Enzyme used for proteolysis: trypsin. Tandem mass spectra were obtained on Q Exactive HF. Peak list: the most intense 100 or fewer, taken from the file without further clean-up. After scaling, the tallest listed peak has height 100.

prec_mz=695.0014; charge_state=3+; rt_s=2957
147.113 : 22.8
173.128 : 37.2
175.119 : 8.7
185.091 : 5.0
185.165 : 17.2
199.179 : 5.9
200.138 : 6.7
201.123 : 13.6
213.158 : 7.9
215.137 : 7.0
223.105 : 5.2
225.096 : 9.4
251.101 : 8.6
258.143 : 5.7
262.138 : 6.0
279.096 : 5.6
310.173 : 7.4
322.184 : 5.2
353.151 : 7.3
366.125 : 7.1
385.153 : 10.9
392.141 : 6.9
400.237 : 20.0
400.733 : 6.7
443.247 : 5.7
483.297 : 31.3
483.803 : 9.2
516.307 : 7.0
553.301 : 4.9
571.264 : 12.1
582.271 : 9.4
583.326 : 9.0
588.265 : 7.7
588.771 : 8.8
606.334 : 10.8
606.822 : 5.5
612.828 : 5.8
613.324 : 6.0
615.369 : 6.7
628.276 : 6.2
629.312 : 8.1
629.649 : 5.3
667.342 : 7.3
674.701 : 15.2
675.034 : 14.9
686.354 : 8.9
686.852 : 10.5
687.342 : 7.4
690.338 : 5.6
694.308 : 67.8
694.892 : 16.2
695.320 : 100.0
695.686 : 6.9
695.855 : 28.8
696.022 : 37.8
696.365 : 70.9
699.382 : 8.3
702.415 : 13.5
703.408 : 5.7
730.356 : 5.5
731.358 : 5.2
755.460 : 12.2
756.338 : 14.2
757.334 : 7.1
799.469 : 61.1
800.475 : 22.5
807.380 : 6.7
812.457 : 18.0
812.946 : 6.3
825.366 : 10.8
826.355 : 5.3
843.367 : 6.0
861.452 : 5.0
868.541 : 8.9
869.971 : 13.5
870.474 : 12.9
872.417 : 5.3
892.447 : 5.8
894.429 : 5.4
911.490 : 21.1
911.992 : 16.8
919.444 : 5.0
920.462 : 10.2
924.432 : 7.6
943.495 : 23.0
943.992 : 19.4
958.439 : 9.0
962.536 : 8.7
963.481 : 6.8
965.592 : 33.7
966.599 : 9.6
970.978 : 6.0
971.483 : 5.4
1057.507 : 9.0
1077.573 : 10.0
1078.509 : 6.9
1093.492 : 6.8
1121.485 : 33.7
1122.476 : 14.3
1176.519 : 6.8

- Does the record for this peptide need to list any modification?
  No modification to report.

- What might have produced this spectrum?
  {"SHQFAGQSYDYPSVQQLK": "almost certain, 99%"}

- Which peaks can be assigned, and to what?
  m/z 147.113: y1
m/z 516.307: y4
m/z 702.415: y6
m/z 799.469: y7
m/z 400.237: y7 2+
m/z 962.536: y8
m/z 1077.573: y9
m/z 225.096: b2
m/z 353.151: b3
m/z 571.264: b5
m/z 628.276: b6
m/z 756.338: b7
m/z 843.367: b8
m/z 1121.485: b10
m/z 825.366: b8-H2O
m/z 826.355: b8-NH3
m/z 757.334: b7 iso1
m/z 800.475: y7 iso1

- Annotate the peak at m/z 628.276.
  mz=628.276; ion=b6; description=the first 6 residues (SHQFAG), charge 1+

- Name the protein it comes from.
  Uncharacterized protein (A0A7M7G0T6), residues 574 to 591.

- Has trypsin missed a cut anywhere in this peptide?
  No.

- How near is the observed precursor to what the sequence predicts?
  The deviation from the calculated m/z of 695.0008 is +0.8 ppm.